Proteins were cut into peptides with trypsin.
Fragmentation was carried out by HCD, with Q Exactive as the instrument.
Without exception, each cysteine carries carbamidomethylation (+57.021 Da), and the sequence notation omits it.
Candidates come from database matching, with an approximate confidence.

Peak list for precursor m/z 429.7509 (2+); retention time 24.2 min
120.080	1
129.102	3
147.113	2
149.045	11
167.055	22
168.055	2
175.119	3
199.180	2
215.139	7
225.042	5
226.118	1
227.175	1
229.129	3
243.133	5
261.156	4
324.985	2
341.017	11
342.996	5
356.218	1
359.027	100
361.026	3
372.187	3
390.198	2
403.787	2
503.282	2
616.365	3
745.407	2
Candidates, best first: {"IELIENK": "strong, 90%"}
PTMs: none | Calculated mass: 857.4858 Da | Precursor error: +1.6 ppm | Explained intensity: 16% | Bond coverage: 6 of 6 | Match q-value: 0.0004 | Observed mass: 857.487 Da
Fragment matches: 129.102 y1-H2O, 147.113 y1, 215.139 a2, 243.133 b2, 261.156 y2, 356.218 b3, 372.187 y3-H2O, 390.198 y3, 503.282 y4, 616.365 y5, 745.407 y6